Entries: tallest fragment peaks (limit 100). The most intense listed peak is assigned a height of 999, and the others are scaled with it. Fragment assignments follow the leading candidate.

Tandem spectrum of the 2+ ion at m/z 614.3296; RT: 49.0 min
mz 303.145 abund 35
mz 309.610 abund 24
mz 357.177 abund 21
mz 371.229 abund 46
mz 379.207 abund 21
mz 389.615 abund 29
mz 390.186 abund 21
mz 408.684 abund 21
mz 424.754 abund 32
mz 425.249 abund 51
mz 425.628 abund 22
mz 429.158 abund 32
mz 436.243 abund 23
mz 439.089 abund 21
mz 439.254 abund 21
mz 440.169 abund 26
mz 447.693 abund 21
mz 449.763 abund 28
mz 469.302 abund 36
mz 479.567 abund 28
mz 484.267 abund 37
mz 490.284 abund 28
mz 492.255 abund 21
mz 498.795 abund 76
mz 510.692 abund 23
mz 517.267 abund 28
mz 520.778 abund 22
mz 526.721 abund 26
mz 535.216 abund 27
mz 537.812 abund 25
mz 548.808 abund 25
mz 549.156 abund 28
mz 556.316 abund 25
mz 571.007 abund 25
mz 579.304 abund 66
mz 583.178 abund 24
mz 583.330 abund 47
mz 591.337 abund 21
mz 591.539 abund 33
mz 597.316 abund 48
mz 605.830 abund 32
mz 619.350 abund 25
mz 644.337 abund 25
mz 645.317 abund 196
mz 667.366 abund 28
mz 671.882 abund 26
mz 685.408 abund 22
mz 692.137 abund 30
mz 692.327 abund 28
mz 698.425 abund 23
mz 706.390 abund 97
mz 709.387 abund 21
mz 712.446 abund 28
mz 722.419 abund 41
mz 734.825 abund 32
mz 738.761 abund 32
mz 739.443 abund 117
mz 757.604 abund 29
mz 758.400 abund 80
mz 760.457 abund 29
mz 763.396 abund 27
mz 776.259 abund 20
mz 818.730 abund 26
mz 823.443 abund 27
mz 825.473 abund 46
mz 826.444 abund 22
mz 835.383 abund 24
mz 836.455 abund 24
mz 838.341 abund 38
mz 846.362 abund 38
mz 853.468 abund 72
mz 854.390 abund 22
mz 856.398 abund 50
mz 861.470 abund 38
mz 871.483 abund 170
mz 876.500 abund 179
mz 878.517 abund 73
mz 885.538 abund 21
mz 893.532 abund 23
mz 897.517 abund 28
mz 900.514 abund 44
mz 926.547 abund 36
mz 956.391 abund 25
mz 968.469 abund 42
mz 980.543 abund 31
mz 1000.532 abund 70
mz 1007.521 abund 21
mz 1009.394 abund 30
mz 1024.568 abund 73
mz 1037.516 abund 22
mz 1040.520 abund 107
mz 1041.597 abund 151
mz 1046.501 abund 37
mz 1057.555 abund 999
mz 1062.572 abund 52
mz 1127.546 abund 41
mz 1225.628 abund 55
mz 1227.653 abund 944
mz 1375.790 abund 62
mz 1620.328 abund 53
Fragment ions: 1057.555 -> y8, 1227.653 -> parent, 645.317 -> y4, 876.500 -> b8, 871.483 -> y6, 739.443 -> b7, 1040.520 -> y8-NH3, 758.400 -> y5, 1000.532 -> y7, 583.330 -> b6, 722.419 -> b7-NH3, 605.830 -> parent-NH3 2+, 436.243 -> y6 2+, 520.778 -> y8-NH3 2+, 357.177 -> b4, 492.255 -> y7-NH3 2+
ID: AVGELLRHFW
P(correct): 99%
Calculated mass: 1226.6560 Da
Error: -9.3 ppm
Cleavages seen: 7 of 9
From protein: General transcription factor IIH subunit 1 (GTF2H1, P32780)
Location: 467-476

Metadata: Taxon: Homo sapiens. Recorded for this sample: material: pleural effusion cells; clinical group: epithelioid malignant pleural mesothelioma; extract: HLA class I peptides (W6/32 immunoprecipitation). The experiment did not involve protease digestion of the sample. Measurements were performed with Bruker Daltonics timsTOF series as the instrument.